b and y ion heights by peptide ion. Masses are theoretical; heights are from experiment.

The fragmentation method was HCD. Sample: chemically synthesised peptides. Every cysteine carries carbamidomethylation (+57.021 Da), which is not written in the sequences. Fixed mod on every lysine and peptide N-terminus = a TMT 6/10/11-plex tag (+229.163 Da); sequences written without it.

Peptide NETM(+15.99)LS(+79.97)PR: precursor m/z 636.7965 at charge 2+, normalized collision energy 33
175.119 110 y1
272.172 999 y2
344.213 60 b1
439.170 10 y3
473.256 60 b2
574.303 40 b3
721.339 30 b4
834.423 20 b5

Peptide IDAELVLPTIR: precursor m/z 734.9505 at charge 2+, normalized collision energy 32
175.119 629 y1
288.203 50 y2
343.254 450 b1
458.281 999 b2
486.303 320 y4
529.318 150 b3
599.388 220 y5
658.361 490 b4
698.456 180 y6
771.445 490 b5
811.540 410 y7
870.513 869 b6
940.583 190 y8
983.597 959 b7
1011.620 939 y9
1126.647 749 y10
1181.698 100 b9
1294.782 110 b10

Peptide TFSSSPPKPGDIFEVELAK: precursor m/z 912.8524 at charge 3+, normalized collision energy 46
331.218 959 b1
376.276 999 y1
447.313 669 y2
459.279 20 y6++
478.286 559 b2
560.397 410 y3
565.318 759 b3
645.877 210 b8++
646.869 30 y9++
652.350 669 b4
689.440 280 y4
722.914 20 b10++
739.382 699 b5
780.427 390 b11++
788.508 150 y5
836.969 40 b12++
910.503 30 b13++
917.551 80 y6
975.025 30 b14++
1064.619 80 y7
1177.703 40 y8
1292.730 20 y9
1446.804 60 y11

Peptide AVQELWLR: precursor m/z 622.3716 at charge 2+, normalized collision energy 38
175.119 999 y1
288.203 90 y2
301.207 470 b1
400.276 320 b2
474.282 90 y3
528.334 310 b3
587.366 360 y4
657.377 949 b4
716.409 60 y5
770.461 849 b5
844.468 150 y6
943.536 200 y7
956.540 240 b6
1069.624 120 b7

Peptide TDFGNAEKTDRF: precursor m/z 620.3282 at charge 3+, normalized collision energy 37
166.086 50 y1
322.187 729 y2
331.218 110 b1
437.214 40 y3
446.245 829 b2
448.264 200 y5++
512.785 30 y6++
538.262 60 y4
548.303 70 y7++
593.313 200 b3
605.325 80 y8++
633.836 400 y9++
650.335 310 b4
661.361 250 b8++
707.370 709 y10++
711.885 80 b9++
764.378 330 b5
764.883 180 y11++
769.399 999 b10++
835.415 150 b6
895.520 40 y5
964.457 150 b7
1024.562 30 y6
1266.664 40 y9
1413.732 10 y10

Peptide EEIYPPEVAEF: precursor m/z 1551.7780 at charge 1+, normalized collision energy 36
359.213 160 b1
488.255 999 b2
601.339 539 b3
691.330 30 y6
764.403 280 b4
788.383 160 y7
861.456 30 b5
1087.551 20 b7

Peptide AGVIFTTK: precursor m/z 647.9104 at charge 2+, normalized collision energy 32
301.207 420 b1
358.229 380 b2
376.276 380 y1
457.297 999 b3
477.323 380 y2
570.381 749 b4
578.371 529 y3
717.450 350 b5
725.440 909 y4
818.497 260 b6
838.524 749 y5
919.545 110 b7
937.592 220 y6
994.613 410 y7

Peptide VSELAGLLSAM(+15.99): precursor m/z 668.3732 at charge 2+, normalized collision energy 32
166.053 669 y1
237.090 360 y2
324.122 250 y3
329.239 40 b1
416.271 20 b2
437.206 70 y4
545.313 90 b3
658.397 180 b4
729.434 270 b5
786.456 999 b6
899.540 919 b7
1012.624 430 b8
1099.656 190 b9
1170.693 30 b10

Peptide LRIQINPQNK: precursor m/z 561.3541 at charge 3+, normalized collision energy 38
250.181 180 b2++
306.723 50 b3++
309.692 30 y3++
343.254 70 b1
358.219 559 y4++
370.753 310 b4++
376.276 410 y1
415.240 20 y5++
427.295 130 b5++
484.316 749 b6++
490.319 999 y2
499.355 60 b2
532.843 130 b7++
596.872 160 b8++
612.439 130 b3
618.377 360 y3
653.893 50 b9++
670.404 30 y9++
715.430 889 y4
740.498 140 b4
829.473 110 y5
853.582 80 b5
942.557 20 y6
967.625 320 b6
1183.700 10 y8
1192.736 20 b8

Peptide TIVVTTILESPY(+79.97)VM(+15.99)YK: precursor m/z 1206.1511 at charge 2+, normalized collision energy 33
331.218 330 b1
376.276 490 y1
444.302 669 b2
539.339 250 y2
543.370 999 b3
642.439 949 b4
686.374 170 y3
743.486 539 b5
785.443 70 y4
844.534 470 b6
957.618 509 b7
1028.473 30 y5
1070.702 490 b8
1125.525 370 y6
1199.745 649 b9
1212.557 460 y7
1286.777 320 b10
1341.600 120 y8
1454.684 230 y9
1567.768 90 y10
1668.816 100 y11
1769.863 120 y12
1868.932 60 y13

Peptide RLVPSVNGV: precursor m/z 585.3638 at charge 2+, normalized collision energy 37
118.086 80 y1
175.108 280 y2
289.151 150 y3
348.242 150 b4++
386.271 140 b1
388.219 10 y4
391.758 659 b5++
441.292 390 b6++
498.314 999 b7++
499.355 120 b2
526.824 400 b8++
572.304 180 y6
598.424 390 b3
782.509 410 b5
881.577 250 b6
995.620 140 b7
1052.641 60 b8

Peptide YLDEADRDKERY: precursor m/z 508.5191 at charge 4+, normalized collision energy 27
338.182 37 y2
365.875 136 y6+++
393.234 37 b1
412.745 62 y4++
427.896 222 y8+++
470.258 25 y5++
470.911 999 y9+++
506.318 49 b2
546.948 12 y11+++
565.298 111 b10+++
604.293 62 b8++
621.345 530 b3
750.387 123 b4
936.451 62 b6

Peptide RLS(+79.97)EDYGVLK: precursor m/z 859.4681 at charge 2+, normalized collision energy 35
376.276 999 y1
386.271 629 b1
489.360 370 y2
499.355 180 b2
588.428 130 y3
645.450 250 y4
808.513 939 y5
910.423 70 b5
923.540 130 y6
1052.583 140 y7

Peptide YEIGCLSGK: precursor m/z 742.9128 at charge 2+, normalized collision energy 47
376.276 210 y1
393.234 819 b1
433.297 270 y2
520.329 250 y3
522.276 999 b2
633.413 80 y4
635.360 120 b3
692.382 140 b4
793.444 30 y5
850.465 90 y6
852.412 110 b5
963.549 30 y7
965.496 20 b6
1092.592 10 y8